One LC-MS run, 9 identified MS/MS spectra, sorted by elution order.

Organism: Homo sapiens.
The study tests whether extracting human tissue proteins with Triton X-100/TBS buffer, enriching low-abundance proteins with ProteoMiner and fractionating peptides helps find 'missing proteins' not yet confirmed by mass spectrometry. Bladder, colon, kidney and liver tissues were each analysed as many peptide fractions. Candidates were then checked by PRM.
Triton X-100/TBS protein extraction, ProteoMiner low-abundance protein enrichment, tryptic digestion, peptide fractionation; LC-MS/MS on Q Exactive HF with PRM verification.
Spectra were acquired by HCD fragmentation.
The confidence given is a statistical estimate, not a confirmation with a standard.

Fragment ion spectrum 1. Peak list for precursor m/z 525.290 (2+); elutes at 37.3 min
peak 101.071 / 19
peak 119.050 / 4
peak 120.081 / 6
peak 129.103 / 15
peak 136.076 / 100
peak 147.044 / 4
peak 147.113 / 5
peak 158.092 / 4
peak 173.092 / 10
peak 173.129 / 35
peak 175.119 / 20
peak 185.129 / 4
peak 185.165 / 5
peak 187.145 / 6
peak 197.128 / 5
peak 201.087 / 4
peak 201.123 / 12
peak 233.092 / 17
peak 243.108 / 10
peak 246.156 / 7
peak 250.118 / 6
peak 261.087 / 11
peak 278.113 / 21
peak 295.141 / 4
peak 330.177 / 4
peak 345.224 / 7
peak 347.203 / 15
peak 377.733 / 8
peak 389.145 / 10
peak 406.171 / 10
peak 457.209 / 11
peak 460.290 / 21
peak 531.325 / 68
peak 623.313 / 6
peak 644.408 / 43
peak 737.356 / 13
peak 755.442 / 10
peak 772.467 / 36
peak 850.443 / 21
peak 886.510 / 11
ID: YNQLALTAR
Assignment confidence: 0.99
Close rivals: nothing close
Mods: none; Species: Homo sapiens; Observed mass: 1048.565 Da
Ion assignments: y1 (175.119), y2 (246.156), y3 (347.203), y4 (460.290), y5 (531.325), y6 (644.408), y7 (772.467), y8 (886.510), b2 (278.113), b3 (406.171), y1-NH3 (158.092), y3-NH3 (330.177), y7-NH3 (755.442), y7-H2O^2 (377.733), b2-NH3 (261.087), b3-NH3 (389.145), a2 (250.118), int. TA (173.092), int. LA (185.129), int. NQ (243.108), imm Q (101.071), imm Y (136.076)

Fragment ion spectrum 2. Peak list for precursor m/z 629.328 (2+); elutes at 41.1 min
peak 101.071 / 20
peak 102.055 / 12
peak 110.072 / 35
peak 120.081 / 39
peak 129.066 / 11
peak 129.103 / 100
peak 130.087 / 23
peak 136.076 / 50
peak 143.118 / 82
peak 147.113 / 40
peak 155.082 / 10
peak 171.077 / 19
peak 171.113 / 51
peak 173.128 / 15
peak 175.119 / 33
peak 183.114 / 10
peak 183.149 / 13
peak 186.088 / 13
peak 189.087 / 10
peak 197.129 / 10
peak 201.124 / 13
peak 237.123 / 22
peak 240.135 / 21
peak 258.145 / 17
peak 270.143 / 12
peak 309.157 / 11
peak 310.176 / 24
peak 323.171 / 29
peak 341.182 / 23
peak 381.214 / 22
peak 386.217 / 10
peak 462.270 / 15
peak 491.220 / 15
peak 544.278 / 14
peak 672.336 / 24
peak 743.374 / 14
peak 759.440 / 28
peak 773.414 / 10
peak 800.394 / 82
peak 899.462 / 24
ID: GLSTVGAGAYAYK
Assignment confidence: 0.99
Close rivals: nothing close
Mods: none; Species: Homo sapiens; Observed mass: 1256.641 Da
Ion assignments: y1 (147.113), y2 (310.176), y3 (381.214), y4 (544.278), y6 (672.336), y7 (743.374), y8 (800.394), y9 (899.462), b2 (171.113), b3 (258.145), y1-H2O (129.103), y1-NH3 (130.087), b3-H2O (240.135), b4-H2O (341.182), a2 (143.118), int. GA-CO (101.071), int. GA (129.066), int. ST-H2O (171.077), int. LS-CO (173.128), int. LS-H2O (183.114), int. GAG (186.088), int. ST (189.087), int. LS (201.124), imm Y (136.076)

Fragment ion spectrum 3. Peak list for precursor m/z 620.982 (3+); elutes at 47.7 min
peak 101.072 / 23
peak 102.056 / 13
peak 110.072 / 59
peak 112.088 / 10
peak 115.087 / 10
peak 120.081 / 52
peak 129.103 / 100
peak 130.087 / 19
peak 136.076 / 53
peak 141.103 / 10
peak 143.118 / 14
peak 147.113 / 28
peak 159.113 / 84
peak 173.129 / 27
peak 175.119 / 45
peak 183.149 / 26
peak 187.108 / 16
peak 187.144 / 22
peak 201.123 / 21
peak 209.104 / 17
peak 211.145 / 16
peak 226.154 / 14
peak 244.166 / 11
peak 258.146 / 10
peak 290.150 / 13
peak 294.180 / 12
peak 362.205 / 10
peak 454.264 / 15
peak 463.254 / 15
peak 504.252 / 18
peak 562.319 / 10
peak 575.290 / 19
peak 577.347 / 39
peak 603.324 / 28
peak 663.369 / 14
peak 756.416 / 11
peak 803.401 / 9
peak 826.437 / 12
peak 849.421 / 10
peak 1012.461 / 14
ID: SVGPLHSDLEYTVTSQK
Assignment confidence: 0.99
Close rivals: nothing close
Mods: none; Observed mass: 1859.924 Da
Ion assignments: y1 (147.113), y3 (362.205), y4 (463.254), y5 (562.319), y6 (663.369), y7 (826.437), b2 (187.108), b5 (454.264), y1-H2O (129.103), y1-NH3 (130.087), y2-NH3 (258.146), b16-NH3^2 (849.421), a2 (159.113), imm Q (101.072), imm E (102.056), imm H (110.072), imm Y (136.076)

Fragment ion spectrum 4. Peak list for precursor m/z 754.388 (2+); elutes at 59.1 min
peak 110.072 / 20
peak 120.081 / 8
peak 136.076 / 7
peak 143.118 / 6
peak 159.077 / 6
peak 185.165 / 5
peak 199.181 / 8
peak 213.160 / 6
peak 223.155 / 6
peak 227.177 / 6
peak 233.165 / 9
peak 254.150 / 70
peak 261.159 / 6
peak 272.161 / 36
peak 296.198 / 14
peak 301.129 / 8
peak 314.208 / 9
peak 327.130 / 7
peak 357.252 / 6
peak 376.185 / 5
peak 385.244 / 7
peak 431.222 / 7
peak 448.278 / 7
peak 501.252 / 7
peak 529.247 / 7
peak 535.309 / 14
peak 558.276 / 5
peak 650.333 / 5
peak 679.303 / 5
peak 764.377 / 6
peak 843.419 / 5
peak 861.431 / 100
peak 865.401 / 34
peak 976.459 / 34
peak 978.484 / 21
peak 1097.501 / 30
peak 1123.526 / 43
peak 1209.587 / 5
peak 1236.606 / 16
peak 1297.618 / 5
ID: ASILFDPNDSSTLK
Assignment confidence: 0.99
Close rivals: nothing close
Mods: none; Species: Homo sapiens; Observed mass: 1506.761 Da
Ion assignments: y4 (448.278), y5 (535.309), y6 (650.333), y7 (764.377), y8 (861.431), y8^2 (431.222), y9 (976.459), y10 (1123.526), y11 (1236.606), b2 (159.077), b3 (272.161), b4 (385.244), y8-H2O (843.419), b3-H2O (254.150), a4 (357.252), int. IL-CO (199.181), int. IL (227.177), int. LF-CO (233.165), int. LF (261.159), int. SIL-H2O (296.198), int. SIL (314.208), int. DPN (327.130), int. LFD (376.185), imm F (120.081)

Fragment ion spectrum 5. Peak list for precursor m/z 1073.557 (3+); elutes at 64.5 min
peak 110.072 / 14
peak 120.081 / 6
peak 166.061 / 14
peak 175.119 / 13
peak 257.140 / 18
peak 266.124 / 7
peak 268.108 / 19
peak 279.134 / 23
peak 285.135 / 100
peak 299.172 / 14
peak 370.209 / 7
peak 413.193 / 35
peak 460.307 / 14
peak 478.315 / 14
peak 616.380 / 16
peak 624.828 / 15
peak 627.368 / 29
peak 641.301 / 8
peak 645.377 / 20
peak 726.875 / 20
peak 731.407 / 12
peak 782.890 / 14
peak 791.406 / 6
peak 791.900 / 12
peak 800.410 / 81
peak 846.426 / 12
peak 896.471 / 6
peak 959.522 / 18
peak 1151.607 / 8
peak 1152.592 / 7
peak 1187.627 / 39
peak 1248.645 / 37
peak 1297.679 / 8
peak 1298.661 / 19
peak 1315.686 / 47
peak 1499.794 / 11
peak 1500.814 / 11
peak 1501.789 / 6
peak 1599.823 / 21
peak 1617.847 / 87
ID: (+42.01)-QAAVQQLQAEGLSPRFHQLDIDDLQSIR
Assignment confidence: 0.90
Close rivals: nothing close
Mods: acetylation on the N-terminus; Observed mass: 3217.649 Da
Ion assignments: y1 (175.119), y5 (616.380), y6 (731.407), y7 (846.426), y8 (959.522), y10 (1187.627), y11 (1315.686), y12^2 (726.875), y13 (1599.823), y13^2 (800.410), y11-H2O (1297.679), y11-NH3 (1298.661), y13-H2O^2 (791.406), y13-NH3^2 (791.900), int. AVQ (299.172), int. QQL (370.209), int. FHQ (413.193), imm H (110.072), imm F (120.081)

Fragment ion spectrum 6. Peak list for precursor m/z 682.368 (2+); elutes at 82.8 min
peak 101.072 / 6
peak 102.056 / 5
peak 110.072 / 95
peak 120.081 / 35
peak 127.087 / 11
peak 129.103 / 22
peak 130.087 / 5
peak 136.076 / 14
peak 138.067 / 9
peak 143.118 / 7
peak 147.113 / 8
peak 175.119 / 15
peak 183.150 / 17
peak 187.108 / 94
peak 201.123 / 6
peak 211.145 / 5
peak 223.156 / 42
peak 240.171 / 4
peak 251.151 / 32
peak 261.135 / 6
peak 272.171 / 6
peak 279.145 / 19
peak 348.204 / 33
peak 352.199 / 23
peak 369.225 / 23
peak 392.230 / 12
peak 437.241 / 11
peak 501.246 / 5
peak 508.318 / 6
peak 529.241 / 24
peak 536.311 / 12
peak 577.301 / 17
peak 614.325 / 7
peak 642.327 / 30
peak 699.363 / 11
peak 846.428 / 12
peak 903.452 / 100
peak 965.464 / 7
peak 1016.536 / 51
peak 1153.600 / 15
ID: PIHIGFGC(+57.02)IPPR
Assignment confidence: 0.99
Close rivals: nothing close
Mods: carbamidomethylation on C8; Species: Homo sapiens; Observed mass: 1362.721 Da
Ion assignments: y1 (175.119), y2 (272.171), y3 (369.225), y6 (699.363), y7 (846.428), y8 (903.452), y9 (1016.536), y10 (1153.600), y10^2 (577.301), b2 (211.145), b3 (348.204), y3-NH3 (352.199), a2 (183.150), int. IH-CO (223.156), int. IH (251.151), imm H (110.072), imm F (120.081)

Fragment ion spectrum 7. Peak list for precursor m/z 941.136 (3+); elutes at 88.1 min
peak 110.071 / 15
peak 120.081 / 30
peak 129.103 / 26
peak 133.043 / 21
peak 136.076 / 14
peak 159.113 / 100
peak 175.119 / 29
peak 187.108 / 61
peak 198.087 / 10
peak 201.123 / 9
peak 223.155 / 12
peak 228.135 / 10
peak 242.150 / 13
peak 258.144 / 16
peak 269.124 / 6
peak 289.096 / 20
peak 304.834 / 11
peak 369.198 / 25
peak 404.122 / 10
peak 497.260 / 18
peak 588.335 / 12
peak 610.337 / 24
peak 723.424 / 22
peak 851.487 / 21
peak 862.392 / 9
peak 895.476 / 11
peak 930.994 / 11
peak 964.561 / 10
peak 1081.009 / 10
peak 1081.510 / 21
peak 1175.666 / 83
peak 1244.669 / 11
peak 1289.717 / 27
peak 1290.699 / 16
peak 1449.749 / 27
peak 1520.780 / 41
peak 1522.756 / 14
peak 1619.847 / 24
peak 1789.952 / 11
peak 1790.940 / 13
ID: SVAGC(+57.02)ADDALAGLVAC(+57.02)NPNLQLLQGHR via the M+1 peak
Assignment confidence: 0.90
Close rivals: nothing close
Mods: carbamidomethylation on C5 and carbamidomethylation on C16; Species: Homo sapiens; Observed mass: 2820.386 Da (M+1 peak)
Ion assignments: y1 (175.119), y3 (369.198), y4 (497.260), y5 (610.337), y6 (723.424), y7 (851.487), y8 (964.561), y10 (1175.666), y10^2 (588.335), y11 (1289.717), y12 (1449.749), y13 (1520.780), y14 (1619.847), y16 (1789.952), y16^2 (895.476), y17^2 (930.994), b2 (187.108), b3 (258.144), a2 (159.113), int. NL (228.135), int. LQ (242.150), int. AGC(+57.02) (289.096), int. GC(+57.02)AD (404.122), imm H (110.071), imm C(cam) (133.043)

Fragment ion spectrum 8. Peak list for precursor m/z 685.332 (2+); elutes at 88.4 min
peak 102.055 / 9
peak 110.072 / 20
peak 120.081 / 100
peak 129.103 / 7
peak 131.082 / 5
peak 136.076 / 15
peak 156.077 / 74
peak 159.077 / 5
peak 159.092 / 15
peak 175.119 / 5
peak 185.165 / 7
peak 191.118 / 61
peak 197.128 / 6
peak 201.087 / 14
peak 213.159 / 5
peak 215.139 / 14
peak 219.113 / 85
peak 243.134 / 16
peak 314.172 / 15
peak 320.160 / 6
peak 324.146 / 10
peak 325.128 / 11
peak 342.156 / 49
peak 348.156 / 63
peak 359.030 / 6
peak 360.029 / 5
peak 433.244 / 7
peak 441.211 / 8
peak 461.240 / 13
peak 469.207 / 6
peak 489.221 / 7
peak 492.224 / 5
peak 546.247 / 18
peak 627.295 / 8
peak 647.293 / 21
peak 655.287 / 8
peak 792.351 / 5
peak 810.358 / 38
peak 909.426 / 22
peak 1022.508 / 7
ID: FAELVYTGFWH
Assignment confidence: 0.99
Close rivals: nothing close
Mods: none; Species: Homo sapiens; Observed mass: 1368.649 Da
Ion assignments: y1 (156.077), y2 (342.156), y3 (489.221), y4 (546.247), y5 (647.293), y6 (810.358), y7 (909.426), y8 (1022.508), b2 (219.113), b3 (348.156), b4 (461.240), y2-H2O (324.146), y6-H2O (792.351), a2 (191.118), a3 (320.160), a4 (433.244), int. TG-CO (131.082), int. TG (159.077), int. LV-CO (185.165), int. AE (201.087), int. LV (213.159), int. EL-CO (215.139), int. EL (243.134), int. AEL (314.172), int. YTGF (469.207), int. TGFW (492.224), imm E (102.055), imm H (110.072), imm F (120.081), imm Y (136.076), imm W (159.092)

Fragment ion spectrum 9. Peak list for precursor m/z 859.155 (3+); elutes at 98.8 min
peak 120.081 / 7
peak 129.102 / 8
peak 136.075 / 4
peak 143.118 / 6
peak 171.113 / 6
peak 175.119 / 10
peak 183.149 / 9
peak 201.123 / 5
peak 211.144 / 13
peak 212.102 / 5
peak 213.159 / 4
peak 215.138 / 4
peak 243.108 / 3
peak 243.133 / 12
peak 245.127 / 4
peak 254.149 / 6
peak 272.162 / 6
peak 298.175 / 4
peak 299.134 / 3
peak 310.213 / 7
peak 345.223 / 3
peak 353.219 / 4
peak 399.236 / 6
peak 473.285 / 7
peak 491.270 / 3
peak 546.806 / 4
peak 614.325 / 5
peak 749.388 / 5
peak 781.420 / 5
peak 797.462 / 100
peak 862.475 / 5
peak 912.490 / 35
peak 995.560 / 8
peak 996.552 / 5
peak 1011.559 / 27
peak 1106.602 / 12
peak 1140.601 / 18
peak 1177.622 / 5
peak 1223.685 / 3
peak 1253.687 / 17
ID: AVTVNQSLLSPLVLEVDPNIQAVR
Assignment confidence: 0.90
Close rivals: nothing close
Mods: none; Species: Homo sapiens; Observed mass: 2574.443 Da
Ion assignments: y1 (175.119), y3 (345.223), y4 (473.285), y7 (797.462), y7^2 (399.236), y8 (912.490), y9 (1011.559), y10 (1140.601), y11 (1253.687), b2 (171.113), b3 (272.162), b3-H2O (254.149), b4-H2O (353.219), b10-H2O (995.560), a2 (143.118), int. PL-CO (183.149), int. VT (201.123), int. PL (211.144), int. PN (212.102), int. LV (213.159), int. LE-CO (215.138), int. NQ (243.108), int. LE (243.133), int. LSP (298.175), int. PLV (310.213)